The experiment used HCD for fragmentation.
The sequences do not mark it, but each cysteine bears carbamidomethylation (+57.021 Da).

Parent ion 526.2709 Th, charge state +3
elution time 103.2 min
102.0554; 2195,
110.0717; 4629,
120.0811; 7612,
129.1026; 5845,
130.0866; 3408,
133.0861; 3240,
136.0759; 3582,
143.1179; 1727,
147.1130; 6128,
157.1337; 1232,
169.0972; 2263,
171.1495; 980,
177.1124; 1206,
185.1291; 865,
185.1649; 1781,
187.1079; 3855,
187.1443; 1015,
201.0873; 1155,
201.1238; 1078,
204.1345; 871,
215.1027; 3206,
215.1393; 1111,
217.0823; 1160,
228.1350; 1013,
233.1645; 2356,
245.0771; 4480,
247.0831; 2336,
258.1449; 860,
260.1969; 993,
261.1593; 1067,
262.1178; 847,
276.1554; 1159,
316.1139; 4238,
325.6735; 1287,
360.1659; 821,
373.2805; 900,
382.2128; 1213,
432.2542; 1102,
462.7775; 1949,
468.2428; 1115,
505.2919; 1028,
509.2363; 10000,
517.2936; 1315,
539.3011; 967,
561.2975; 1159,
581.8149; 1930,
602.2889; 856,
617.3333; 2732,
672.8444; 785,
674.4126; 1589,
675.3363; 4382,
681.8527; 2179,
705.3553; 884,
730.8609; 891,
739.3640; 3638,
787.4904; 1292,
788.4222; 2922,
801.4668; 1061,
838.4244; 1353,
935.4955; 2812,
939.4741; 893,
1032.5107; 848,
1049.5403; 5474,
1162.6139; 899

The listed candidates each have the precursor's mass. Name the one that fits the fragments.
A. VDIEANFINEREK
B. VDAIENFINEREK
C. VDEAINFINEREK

Answer: C (VDEAINFINEREK). For the b and y ions, the match counts are 12 for A, 12 for B and 15 for C.

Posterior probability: 99%
Explained peaks: 120.0811 -> imm. F | 147.1130 -> y1 | 129.1026 -> y1-H2O | 1049.5403 -> y8 | 245.0771 -> int. DE | 675.3363 -> y5 | 316.1139 -> int. DEA | 187.1079 -> a2 | 739.3640 -> y12 2+ | 130.0866 -> y1-NH3 | 215.1027 -> b2 | 788.4222 -> y6 | 935.4955 -> y7 | 617.3333 -> y10 2+ | 233.1645 -> int. FI-CO | 102.0554 -> imm. E | 681.8527 -> y11 2+ | 581.8149 -> y9 2+ | 157.1337 -> int. AI-CO | 217.0823 -> int. DE-CO | 276.1554 -> y2 | 561.2975 -> y4 | 201.0873 -> int. EA | 468.2428 -> y7 2+ | 432.2542 -> y3 | 261.1593 -> int. FI | 228.1350 -> int. IN | 1162.6139 -> y9 | 730.8609 -> y12-NH3 2+ | 185.1291 -> int. AI | 258.1449 -> y2-H2O | 1032.5107 -> y8-NH3 | 262.1178 -> int. NF | 672.8444 -> y11-H2O 2+